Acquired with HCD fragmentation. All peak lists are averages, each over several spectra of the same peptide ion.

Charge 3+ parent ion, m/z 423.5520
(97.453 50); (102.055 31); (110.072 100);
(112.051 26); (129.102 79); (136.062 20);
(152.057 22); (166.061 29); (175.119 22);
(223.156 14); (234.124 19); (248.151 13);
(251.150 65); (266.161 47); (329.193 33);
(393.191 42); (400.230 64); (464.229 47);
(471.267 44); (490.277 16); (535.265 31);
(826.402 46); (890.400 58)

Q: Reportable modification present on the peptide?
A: Yes, it is modified: oxidation on M10.

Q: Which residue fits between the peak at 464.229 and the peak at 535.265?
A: Delta = 71.036; match: alanine (A) (residue mass 71.037).

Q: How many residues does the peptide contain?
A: 11 amino acid residues.

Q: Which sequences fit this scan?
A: LHKPEEAAAM(ox)R
P(correct): 0.99

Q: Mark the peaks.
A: {"110.072": "imm(H)", "251.150": "b2", "400.230": "y4-CH4SO", "890.400": "y8", "266.161": "HK internal", "464.229": "y4", "826.402": "y8-CH4SO", "471.267": "y5-CH4SO", "393.191": "y3", "329.193": "y3-CH4SO", "102.055": "imm(E)", "535.265": "y5", "175.119": "y1", "223.156": "a2"}

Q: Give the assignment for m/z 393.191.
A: The peak at m/z 393.191 comes from y3, that is, the last 3 residues (AMR), charge 1+.

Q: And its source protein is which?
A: Protein HemY (hemY, P0ACB7), residues 374 to 384.

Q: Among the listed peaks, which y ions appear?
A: y1, y3, y4, y5 and y8.

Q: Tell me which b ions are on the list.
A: b2.